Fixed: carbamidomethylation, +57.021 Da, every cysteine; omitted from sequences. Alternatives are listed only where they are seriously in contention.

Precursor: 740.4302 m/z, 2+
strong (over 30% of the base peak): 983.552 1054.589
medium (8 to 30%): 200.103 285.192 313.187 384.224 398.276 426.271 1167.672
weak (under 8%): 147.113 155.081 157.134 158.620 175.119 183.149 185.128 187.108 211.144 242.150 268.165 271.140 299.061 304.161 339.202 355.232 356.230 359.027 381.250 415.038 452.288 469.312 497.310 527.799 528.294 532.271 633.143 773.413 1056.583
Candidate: AGALIAPIQIVEER
Match confidence: secure
Could also be: nothing close
Modified residues: none
Calculated monoisotopic mass: 1478.8457 Da
Matched intensity: 85%
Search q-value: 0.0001
From protein: Protein translocase subunit SecD (secD, P0AG91)
Protein positions: 426-439
Precursor neutral mass: 1478.846 Da
Stretches of unproven order: A1-A3, P7-I8, Q9-I10, V11-E12
Fragment assignments:
175.12	y1
304.16	y2
532.27	y4
773.41	y6
983.55	y8
1054.59	y9
527.80	y9^2+
1167.67	y10
200.10	b3
313.19	b4
426.27	b5
497.31	b6
285.19	a4
398.28	a5
469.31	a6
157.13	int(AL-CO)
183.15	int(PI-CO)
185.13	int(AL)
211.14	int(PI)
242.15	int(IQ)
339.20	int(PIQ)
355.23	int(IQI)
452.29	int(PIQI)

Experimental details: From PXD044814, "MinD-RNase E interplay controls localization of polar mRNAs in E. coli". Derived from Escherichia coli. The sample: strain: chi1488 (minicell-producing); material: minicells (cell poles); extract: anti-GFP pull-down of MS2-GFP-bound RNA, on-bead tryptic digest. The proteins underwent trypsin digestion. These spectra were measured on Q Exactive Plus. Processing: isotope clusters collapsed and converted to charge 1; other peaks left as measured.